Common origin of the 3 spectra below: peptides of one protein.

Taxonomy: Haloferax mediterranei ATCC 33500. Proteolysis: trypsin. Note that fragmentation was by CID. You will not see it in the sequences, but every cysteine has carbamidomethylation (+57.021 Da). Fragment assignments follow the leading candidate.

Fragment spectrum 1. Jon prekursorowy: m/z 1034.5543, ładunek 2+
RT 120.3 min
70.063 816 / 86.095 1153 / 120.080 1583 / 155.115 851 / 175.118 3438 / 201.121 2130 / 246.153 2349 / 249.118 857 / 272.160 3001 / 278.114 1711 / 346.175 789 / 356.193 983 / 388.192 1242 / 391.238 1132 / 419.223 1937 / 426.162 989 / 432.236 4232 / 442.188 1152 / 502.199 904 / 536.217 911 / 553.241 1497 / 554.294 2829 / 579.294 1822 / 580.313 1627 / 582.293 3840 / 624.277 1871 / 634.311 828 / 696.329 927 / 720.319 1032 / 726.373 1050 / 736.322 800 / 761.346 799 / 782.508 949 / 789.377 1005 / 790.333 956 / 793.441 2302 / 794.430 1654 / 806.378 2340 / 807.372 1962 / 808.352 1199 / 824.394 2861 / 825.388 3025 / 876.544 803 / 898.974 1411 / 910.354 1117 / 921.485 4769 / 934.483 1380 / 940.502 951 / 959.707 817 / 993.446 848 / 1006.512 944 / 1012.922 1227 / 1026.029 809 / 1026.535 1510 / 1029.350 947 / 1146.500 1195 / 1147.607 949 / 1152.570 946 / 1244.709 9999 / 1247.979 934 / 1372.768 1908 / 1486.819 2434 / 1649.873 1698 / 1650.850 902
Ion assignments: 175.12 = y1 +R, 246.15 = y2 +A, 432.24 = y3 +W, 579.29 = y4 +F, 793.44 = y6 +TL, 921.49 = y7 +Q, 1244.71 = y10 +PII, 1372.77 = y11 +Q, 1486.82 = y12 +N, 1649.87 = y13 +Y, 898.97 = y14²⁺ +F, 934.48 = y15²⁺ +A, 201.12 = b2 +SL, 272.16 = b3 +A, 419.22 = b4 +F, 582.29 = b5 +Y, 696.33 = b6 +N, 824.39 = b7 +Q, 1147.61 = b10 +PII, 806.38 = b7-H2O, 807.37 = b7-NH3, 554.29 = a5, 1026.03 = p-NH3²⁺, 278.11 = int YN, 553.24 = int FYNQ, 70.06 = immonium P, 86.10 = immonium L/I, 120.08 = immonium F, 1026.54 = p-NH3²⁺ isotope
Ranking:
1. SLAFYNQPIIQTLFWAR - 99%

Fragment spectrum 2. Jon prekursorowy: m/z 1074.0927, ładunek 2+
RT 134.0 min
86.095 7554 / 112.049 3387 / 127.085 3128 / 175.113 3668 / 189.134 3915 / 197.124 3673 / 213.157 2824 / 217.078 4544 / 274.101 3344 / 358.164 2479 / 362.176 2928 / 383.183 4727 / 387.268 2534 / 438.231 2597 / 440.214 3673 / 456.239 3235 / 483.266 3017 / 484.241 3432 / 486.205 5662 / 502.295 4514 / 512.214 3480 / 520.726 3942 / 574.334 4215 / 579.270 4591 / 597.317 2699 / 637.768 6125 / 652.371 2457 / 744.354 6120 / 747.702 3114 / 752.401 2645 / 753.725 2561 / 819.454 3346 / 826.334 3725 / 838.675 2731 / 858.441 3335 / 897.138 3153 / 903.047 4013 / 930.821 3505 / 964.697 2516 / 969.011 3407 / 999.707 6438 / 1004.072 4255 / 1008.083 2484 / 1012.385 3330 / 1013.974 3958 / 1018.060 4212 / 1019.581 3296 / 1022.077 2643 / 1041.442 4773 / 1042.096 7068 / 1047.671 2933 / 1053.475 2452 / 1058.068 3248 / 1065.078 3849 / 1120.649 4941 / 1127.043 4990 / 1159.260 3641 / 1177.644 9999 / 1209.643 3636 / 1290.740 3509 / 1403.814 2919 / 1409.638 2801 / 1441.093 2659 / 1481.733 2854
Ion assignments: 387.27 = y3 +LVR, 502.30 = y4 +D, 1019.58 = y9, 1120.65 = y10 +T, 1177.64 = y11 +G, 1290.74 = y12 +L, 1403.81 = y13 +I, 969.01 = y18²⁺, 383.18 = b4, 484.24 = b5 +T, 597.32 = b6 +L, 744.35 = b7 +M[+15.9949], 1209.64 = b12-H2O, 456.24 = a5, 1065.08 = p-H2O²⁺, 274.10 = int GDT, 86.10 = immonium L/I
Ranking:
1. LPGDTLM[+15.9949]ILGTVIYAADLVR - 99%

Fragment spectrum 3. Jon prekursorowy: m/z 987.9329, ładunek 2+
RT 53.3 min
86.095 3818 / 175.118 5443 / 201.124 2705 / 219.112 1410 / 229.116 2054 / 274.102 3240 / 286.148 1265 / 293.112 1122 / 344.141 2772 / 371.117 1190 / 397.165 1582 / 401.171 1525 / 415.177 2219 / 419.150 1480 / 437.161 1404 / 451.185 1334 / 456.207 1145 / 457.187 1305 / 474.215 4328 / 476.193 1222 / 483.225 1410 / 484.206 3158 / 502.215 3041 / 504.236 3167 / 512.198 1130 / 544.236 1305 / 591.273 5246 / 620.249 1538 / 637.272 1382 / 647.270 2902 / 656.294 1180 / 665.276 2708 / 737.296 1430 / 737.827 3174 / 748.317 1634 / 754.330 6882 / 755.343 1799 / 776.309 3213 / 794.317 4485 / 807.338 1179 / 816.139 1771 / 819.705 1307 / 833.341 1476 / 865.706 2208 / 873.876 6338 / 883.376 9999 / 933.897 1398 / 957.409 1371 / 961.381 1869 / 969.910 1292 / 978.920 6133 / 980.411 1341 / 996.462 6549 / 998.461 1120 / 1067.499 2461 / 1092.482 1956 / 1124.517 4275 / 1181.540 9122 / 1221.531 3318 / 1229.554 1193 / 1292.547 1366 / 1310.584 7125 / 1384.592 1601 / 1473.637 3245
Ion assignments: 175.12 = y1 +R, 504.24 = y4 +EAE, 591.27 = y5 +S, 754.33 = y6 +Y, 883.38 = y7 +E, 996.46 = y8 +I, 1067.50 = y9 +A, 1124.52 = y10 +G, 1181.54 = y11 +G, 1310.58 = y12 +E, 1473.64 = y13 +Y, 873.88 = y16²⁺ +DGT, 229.12 = b2 +DL, 344.14 = b3 +D, 401.17 = b4 +G, 502.22 = b5 +T, 665.28 = b6 +Y, 794.32 = b7 +E, 1092.48 = b11, 1221.53 = b12 +E, 1384.59 = b13 +Y, 286.15 = y2-H2O, 737.30 = y6-NH3, 484.21 = b5-H2O, 647.27 = b6-H2O, 776.31 = b7-H2O, 833.34 = b8-H2O, 961.38 = b10-H2O, 201.12 = a2, 474.22 = a5, 978.92 = p-H2O²⁺, 274.10 = int DGT, 293.11 = int YE, 451.19 = int GTYE, 86.10 = immonium L/I
Ranking:
1. DLDGTYEGGAIEYSEAER - 99%

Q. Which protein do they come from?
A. Cytochrome B (norB, I3R6L7).

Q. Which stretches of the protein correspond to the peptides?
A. DLDGTYEGGAIEYSEAER (127-144), SLAFYNQPIIQTLFWAR (698-714), LPGDTLMILGTVIYAADLVR (715-734).

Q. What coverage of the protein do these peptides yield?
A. Coverage 7% (55/761 residues).